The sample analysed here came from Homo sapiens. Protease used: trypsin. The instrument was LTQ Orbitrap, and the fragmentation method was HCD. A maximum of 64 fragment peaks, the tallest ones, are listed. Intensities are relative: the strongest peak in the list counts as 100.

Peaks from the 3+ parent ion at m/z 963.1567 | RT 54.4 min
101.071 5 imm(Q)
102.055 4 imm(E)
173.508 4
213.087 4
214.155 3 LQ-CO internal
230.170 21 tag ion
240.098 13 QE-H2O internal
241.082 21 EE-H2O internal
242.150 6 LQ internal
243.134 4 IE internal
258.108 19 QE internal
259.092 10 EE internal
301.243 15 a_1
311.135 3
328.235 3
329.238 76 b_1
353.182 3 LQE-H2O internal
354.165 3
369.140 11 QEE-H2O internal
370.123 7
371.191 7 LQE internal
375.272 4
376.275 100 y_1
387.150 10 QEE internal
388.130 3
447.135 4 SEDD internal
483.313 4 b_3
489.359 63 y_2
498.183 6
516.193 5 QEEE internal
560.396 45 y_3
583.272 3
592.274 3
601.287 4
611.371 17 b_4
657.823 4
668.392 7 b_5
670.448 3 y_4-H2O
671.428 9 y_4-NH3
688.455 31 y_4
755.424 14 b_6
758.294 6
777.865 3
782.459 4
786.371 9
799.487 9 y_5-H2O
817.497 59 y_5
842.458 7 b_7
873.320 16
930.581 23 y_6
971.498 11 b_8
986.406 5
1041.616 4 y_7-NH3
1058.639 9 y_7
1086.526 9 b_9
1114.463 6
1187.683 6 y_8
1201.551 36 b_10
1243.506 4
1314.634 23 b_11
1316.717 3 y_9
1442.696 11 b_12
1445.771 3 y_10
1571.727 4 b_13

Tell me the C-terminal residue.
K, that is, lysine.

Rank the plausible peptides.
[+229.1629]-VPGQGSSEDDLQEEEQIEQAIK[+229.1629], 99%

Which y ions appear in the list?
y1, y2, y3, y4, y5, y6, y7, y8, y9 and y10.

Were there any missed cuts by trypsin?
Missed cleavages: none.

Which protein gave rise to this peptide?
Secretogranin-2 (SCG2, P13521), residues 527 to 548.

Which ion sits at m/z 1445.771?
The identity of the m/z 1445.771 peak is y_10: the last 10 residues (EEEQIEQAIK), charge 1+.